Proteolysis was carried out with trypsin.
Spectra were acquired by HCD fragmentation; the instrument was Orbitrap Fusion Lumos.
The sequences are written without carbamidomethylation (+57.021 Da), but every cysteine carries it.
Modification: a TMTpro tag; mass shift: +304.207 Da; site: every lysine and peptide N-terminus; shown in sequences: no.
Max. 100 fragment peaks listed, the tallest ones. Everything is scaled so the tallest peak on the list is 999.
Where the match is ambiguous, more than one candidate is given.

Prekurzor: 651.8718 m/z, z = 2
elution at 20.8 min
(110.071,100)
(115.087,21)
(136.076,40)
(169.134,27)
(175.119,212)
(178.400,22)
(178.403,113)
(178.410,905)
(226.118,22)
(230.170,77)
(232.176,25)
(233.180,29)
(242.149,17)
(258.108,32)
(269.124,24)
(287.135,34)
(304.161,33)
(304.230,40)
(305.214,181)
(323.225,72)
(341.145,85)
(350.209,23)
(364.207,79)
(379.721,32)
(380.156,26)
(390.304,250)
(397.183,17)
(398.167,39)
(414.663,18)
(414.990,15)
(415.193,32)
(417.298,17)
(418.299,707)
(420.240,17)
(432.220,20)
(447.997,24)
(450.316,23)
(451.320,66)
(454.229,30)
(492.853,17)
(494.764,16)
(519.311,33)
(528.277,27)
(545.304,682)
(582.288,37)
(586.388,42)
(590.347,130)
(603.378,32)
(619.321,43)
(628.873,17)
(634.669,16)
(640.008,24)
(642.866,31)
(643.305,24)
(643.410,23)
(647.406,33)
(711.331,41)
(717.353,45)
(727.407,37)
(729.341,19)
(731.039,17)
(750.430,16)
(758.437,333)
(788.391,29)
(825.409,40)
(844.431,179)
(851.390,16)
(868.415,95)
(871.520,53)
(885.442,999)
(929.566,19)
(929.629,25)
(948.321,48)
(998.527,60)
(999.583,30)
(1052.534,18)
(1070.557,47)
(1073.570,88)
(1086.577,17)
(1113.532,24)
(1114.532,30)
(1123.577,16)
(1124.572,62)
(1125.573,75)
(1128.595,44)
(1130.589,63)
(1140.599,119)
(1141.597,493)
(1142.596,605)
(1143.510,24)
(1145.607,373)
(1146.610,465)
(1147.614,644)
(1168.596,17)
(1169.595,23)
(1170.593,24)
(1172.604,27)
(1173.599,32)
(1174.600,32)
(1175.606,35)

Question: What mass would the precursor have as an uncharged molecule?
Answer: 1301.729 Da, the result of (m/z minus 1.00728) times 2.

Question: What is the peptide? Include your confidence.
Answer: {"LPAGDLQER": "99%"}

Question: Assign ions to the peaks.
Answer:
175.119,y1
304.161,y2
432.220,y3
545.304,y4
717.353,y6
788.391,y7
885.442,y8
418.299,b1
586.388,b3
643.410,b4
758.437,b5
871.520,b6
999.583,b7
287.135,y2-NH3
415.193,y3-NH3
528.277,y4-NH3
643.305,y5-NH3
868.415,y8-NH3
390.304,a1
642.866,precursor-H2O 2+
226.118,int(PAG)
341.145,int(PAGD)
454.229,int(PAGDL)
582.288,int(PAGDLQ)
305.214,tag ion

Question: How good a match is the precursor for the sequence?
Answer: theoretical_mz=651.8705; error=+2.0 ppm.